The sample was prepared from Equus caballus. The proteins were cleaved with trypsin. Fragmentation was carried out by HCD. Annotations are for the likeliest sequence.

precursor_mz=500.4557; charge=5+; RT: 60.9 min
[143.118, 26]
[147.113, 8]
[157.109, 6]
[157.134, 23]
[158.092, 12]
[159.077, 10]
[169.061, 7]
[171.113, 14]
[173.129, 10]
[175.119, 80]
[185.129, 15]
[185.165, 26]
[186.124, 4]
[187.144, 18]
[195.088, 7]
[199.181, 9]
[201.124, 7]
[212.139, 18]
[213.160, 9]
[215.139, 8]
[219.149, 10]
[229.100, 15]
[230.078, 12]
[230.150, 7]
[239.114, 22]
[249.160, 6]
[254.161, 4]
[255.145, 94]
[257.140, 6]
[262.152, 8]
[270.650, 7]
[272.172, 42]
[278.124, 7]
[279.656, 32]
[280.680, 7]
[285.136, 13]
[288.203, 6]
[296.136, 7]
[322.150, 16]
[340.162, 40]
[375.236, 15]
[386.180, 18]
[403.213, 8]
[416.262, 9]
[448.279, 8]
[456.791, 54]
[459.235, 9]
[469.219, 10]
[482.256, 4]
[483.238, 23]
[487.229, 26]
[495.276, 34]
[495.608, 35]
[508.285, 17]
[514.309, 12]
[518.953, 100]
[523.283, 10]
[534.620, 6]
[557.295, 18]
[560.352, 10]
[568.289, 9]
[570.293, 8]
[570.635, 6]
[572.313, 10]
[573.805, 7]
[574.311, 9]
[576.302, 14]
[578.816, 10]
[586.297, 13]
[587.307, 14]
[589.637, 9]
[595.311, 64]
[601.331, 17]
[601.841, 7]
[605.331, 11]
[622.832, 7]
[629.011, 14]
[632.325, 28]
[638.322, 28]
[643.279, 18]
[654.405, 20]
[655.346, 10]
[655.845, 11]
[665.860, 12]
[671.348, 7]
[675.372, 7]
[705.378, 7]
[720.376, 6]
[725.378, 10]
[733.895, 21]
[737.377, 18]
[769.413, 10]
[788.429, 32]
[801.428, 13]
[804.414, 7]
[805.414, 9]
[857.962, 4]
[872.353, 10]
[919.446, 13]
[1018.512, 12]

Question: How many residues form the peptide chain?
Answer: Residue count: 22.

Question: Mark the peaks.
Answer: 175.119 is y1 +R, 288.203 is y2 +I, 456.791 is y7(2+), 514.309 is y8(2+) +D, 495.276 is y12(3+), 518.953 is y13(3+) +A, 557.295 is y14(3+) +D, 576.302 is y15(3+) +G, 595.311 is y16(3+) +G, 638.322 is y17(3+) +E, 671.348 is y18(3+) +V, 720.376 is y19(3+) +F, 340.162 is b3 +TTH, 487.229 is b4 +F, 586.297 is b5 +V, 157.109 is y1-H2O, 158.092 is y1-NH3, 654.405 is y5-NH3, 448.279 is y7-NH3(2+), 705.378 is y11-NH3(2+), 733.895 is y12-NH3(2+), 769.413 is y13-NH3(2+), 322.150 is b3-H2O, 469.219 is b4-H2O, 568.289 is b5-H2O, 459.235 is a4, 230.078 is internal-GGD, 386.180 is internal-THF, 495.608 is y12(3+) isotope

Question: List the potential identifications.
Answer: TTHFVEGGDAGNREDQINRLIR (99%)

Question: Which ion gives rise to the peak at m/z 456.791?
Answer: The m/z 456.791 peak is y7(2+), meaning the last 7 residues (QINRLIR), charge 2+.